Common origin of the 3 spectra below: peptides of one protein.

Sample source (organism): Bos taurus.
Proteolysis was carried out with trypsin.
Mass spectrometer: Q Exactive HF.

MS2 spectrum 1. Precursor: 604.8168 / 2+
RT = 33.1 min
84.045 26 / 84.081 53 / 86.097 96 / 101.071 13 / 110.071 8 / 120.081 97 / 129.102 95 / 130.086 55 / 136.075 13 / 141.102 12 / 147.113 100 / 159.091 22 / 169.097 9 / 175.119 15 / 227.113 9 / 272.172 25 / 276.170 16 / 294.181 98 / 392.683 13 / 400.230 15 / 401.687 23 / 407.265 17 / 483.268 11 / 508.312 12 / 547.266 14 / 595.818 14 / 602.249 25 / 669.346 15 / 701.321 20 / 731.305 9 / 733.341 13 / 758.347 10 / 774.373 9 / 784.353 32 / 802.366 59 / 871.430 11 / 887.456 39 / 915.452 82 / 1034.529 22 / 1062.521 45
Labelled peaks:
147.113 → y1 +K
294.181 → y2 +F
407.265 → y3 +L
508.312 → y4 +T
602.249 → b5
701.321 → b6 +V
802.366 → b7 +T
401.687 → b7^2
915.452 → b8 +L
1062.521 → b9 +F
129.102 → y1-18
130.086 → y1-17
276.170 → y2-18
227.113 → b2-17
784.353 → b7-18
392.683 → b7-18^2
774.373 → a7
887.456 → a8
1034.529 → a9
84.045 → imm(E-18)
84.081 → imm(K-17)
86.097 → imm(L/I)
120.081 → imm(F)
Proposed peptide: SRDNEVTLFK (99%)

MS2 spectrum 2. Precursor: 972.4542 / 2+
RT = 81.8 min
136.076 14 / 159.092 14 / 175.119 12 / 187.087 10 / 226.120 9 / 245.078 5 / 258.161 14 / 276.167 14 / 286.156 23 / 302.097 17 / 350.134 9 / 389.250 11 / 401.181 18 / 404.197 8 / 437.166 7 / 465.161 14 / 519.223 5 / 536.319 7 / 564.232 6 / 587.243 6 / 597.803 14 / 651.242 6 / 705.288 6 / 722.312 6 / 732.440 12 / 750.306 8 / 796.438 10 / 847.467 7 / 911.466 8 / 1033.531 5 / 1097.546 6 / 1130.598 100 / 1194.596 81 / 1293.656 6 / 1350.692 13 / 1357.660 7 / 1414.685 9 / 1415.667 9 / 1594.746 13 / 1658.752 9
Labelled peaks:
175.119 → y1 +R
276.167 → y2 +T
389.250 → y3 +I
536.319 → y4 +F
796.438 → y6 +M(+15.99)L
911.466 → y7 +D
1097.546 → y8 +W
1194.596 → y9 +P
597.803 → y9^2
1357.660 → y10 +Y
1414.685 → y11 +G
1658.752 → y13 +DE
286.156 → b2 +VW
401.181 → b3 +D
587.243 → b5 +EG
750.306 → b6 +Y
732.440 → y6-64
847.467 → y7-64
1130.598 → y9-64
1293.656 → y10-64
1350.692 → y11-64
1594.746 → y13-64
258.161 → a2
722.312 → a6
245.078 → DE internal
302.097 → DEG internal
350.134 → EGY internal
465.161 → DEGY internal
136.076 → imm(Y)
159.092 → imm(W)
Proposed peptide: VWDEGYPWDM(+15.99)LFITR (99%)

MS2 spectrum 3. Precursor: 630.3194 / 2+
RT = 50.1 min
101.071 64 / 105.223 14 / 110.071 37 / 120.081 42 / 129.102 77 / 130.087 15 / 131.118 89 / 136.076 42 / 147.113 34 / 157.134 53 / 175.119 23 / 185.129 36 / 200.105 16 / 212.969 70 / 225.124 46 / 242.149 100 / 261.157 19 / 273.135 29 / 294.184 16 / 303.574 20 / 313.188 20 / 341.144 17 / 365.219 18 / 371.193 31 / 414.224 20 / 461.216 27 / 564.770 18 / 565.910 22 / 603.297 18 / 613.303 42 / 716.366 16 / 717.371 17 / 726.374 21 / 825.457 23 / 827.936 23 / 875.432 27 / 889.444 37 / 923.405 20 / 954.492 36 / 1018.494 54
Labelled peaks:
147.113 → y1 +K
365.219 → y3 +FA
613.303 → y5 +TM(+15.99)
889.444 → y7 +YI
1018.494 → y8 +E
242.149 → b2 +LQ
371.193 → b3 +E
129.102 → y1-18
130.087 → y1-17
954.492 → y8-64
564.770 → y9-18^2
225.124 → b2-17
101.071 → imm(Q)
120.081 → imm(F)
136.076 → imm(Y)
Proposed peptide: LQEYITM(+15.99)FAK (99%)

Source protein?
Flavin-containing monooxygenase 3 (FMO3, Q8HYJ9).

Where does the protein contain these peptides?
LQEYITMFAK (87-96), VWDEGYPWDMLFITR (224-238), SRDNEVTLFK (345-354).

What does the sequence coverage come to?
35 out of 532 residues (7%).